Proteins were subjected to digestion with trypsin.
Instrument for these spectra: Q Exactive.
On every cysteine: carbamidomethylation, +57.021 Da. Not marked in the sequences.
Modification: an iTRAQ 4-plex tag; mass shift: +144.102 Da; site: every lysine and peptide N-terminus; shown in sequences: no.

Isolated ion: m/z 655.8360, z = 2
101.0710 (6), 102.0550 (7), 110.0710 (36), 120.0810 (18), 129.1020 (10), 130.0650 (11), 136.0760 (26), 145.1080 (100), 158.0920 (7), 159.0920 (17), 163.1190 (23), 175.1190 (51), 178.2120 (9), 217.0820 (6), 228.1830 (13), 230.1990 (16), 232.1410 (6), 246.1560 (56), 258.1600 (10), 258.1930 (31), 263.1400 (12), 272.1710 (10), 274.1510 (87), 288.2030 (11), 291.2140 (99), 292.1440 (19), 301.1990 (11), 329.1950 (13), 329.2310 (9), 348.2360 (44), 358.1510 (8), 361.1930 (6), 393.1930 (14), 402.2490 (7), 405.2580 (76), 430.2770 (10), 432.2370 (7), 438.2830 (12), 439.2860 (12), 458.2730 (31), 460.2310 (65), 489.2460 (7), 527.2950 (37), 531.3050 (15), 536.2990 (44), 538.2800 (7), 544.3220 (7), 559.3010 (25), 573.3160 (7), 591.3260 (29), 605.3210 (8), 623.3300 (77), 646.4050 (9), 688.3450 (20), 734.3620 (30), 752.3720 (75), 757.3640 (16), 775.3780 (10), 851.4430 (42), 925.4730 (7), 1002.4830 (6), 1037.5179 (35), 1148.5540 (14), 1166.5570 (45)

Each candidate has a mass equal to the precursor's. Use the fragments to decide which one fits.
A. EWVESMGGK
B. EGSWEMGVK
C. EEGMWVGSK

Selected: A, EWVESMGGK.

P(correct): 99%
Peak identities: 145.1080 cleaved tag, 291.2140 y1, 274.1510 b1, 623.3300 y5, 405.2580 y3, 752.3720 y6, 460.2310 b2, 246.1560 a1, 536.2990 y4, 348.2360 y2, 851.4430 y7, 1037.5179 y8, 734.3620 y6-H2O, 559.3010 b3, 688.3450 b4, 159.0920 imm(W), 757.3640 b5-H2O, 531.3050 a3, 775.3780 b5, 605.3210 y5-H2O, 102.0550 imm(E), 432.2370 a2, 217.0820 ES internal